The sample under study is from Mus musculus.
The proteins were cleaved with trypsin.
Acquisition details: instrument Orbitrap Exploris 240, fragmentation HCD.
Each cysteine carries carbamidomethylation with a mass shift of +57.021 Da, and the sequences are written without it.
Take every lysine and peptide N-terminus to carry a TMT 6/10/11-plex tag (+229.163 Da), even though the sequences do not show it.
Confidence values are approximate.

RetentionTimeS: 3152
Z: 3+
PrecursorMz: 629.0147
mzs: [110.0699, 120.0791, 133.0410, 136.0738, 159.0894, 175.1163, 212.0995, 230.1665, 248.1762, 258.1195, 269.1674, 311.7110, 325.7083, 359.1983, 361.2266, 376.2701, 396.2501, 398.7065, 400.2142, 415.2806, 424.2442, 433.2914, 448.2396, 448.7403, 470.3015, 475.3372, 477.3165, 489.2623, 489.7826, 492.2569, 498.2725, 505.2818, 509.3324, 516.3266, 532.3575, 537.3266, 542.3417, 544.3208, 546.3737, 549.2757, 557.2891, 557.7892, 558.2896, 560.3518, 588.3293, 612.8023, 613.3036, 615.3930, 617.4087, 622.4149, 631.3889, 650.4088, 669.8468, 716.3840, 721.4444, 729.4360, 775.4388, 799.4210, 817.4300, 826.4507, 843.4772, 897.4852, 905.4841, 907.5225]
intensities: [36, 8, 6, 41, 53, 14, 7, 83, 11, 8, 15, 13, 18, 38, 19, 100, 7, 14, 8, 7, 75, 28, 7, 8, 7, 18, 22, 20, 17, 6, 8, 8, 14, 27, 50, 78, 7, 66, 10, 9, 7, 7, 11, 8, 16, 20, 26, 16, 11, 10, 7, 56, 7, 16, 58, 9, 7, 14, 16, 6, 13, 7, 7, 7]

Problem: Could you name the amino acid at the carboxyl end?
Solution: Lysine [K].

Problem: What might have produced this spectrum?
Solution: GHLIAWANNM[+15.9949]GVK
Probability correct: 99%
Other possibilities: n/a

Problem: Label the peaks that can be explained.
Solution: H immonium 110.0699; W immonium 159.0894; whole tag 230.1665; AW internal 258.1195; b_3++ 269.1674; b_4++ 325.7083; b_5++ 361.2266; y_1 376.2701; a_2 396.2501; b_2 424.2442; y_2 475.3372; b_7++ 489.7826; a_3 509.3324; y_3 532.3575; b_3 537.3266; y_4-CH4SO 615.3930; a_4 622.4149; b_4 650.4088; b_5 721.4444; y_5-CH4SO 729.4360; y_6-CH4SO 843.4772; b_6 907.5225

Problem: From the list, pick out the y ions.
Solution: y1, y2 and y3.